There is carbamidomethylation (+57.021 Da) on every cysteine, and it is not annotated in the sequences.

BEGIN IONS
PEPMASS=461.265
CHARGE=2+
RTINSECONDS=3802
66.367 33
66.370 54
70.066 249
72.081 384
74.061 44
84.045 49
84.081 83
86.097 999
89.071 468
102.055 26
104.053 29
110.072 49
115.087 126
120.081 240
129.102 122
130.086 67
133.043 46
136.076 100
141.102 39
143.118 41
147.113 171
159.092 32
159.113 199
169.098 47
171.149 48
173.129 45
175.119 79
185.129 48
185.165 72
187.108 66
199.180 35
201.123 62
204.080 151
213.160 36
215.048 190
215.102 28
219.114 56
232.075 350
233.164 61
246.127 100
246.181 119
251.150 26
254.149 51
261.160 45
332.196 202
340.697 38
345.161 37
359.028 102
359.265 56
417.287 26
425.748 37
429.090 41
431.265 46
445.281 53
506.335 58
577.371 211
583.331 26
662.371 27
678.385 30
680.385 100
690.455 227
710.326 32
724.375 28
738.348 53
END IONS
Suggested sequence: ACIAFLVK
Confidence: 0.99
Other candidates: none
PTMs: only the fixed ones | Calculated monoisotopic mass: 920.5154 Da | Intensity explained: 59% | Species: Giardia intestinalis | Measured neutral mass: 920.515 Da | Order taken from the database: none
What each peak is:
ion	m/z
imm V	72.081
imm K-NH3	84.081
imm L/I	86.097
imm F	120.081
y1-H2O	129.102
y1-NH3	130.086
imm C(cam)	133.043
y1	147.113
int(IA)	185.129
int(LV-CO)	185.165
a2	204.080
int(LV)	213.160
int(AF)	219.114
b2	232.075
int(FL-CO)	233.164
y2	246.181
int(FL)	261.160
int(IAF)	332.196
b3	345.161
y3	359.265
y7^2	425.748
int(AFLV)	431.265
int(IAFL)	445.281
y4	506.335
y5	577.371
y6	690.455

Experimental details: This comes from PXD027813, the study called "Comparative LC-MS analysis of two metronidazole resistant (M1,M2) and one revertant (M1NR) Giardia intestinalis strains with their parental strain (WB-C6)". Taxon: Giardia lamblia ATCC 50803. Sample details: material: trophozoite cells; medium: TYI-S-33; strain: WB-C6; genotype: parental, metronidazole sensitive. Proteins were subjected to digestion with trypsin. Mass spectrometer Q Exactive Plus, fragmentation HCD.